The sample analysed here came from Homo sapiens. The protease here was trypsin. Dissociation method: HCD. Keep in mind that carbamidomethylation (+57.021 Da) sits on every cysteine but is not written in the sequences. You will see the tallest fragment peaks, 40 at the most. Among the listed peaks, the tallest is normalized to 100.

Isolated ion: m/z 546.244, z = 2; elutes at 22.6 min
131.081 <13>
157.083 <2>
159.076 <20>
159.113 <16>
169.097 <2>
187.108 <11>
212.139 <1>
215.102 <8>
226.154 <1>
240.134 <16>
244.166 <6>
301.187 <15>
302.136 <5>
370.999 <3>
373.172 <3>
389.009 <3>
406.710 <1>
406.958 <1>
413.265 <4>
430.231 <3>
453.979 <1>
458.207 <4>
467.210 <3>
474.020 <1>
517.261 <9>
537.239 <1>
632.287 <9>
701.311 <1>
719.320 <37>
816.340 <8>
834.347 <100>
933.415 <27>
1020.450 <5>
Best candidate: ASVDSDSEGPK
Est. probability: 0.99
Modified residues: none
Elemental formula: C43H70N12O21
Monoisotopic mass: 1090.4778 Da
Backbone bonds with an ion: 9 of 10
Source protein: Melanoma-associated antigen E1 (MAGEE1, Q9HCI5)
Organism: Homo sapiens
Precursor neutral mass: 1090.473 Da
Residues whose order the peaks leave open: P10-K11
Explained peaks:
ion	m/z
y2	244.166
y3	301.187
y4	430.231
y5	517.261
y6	632.287
y7	719.320
y8	834.347
y9	933.415
y9^2+	467.210
y10	1020.450
b2	159.076
b4	373.172
y2-18	226.154
y7-18	701.311
y8-18	816.340
y9-18^2+	458.207
b3-18	240.134
a2	131.081
precursor-18^2+	537.239
internal SV-28	159.113
internal SV-18	169.097
internal SV	187.108
internal VD	215.102
internal SVD	302.136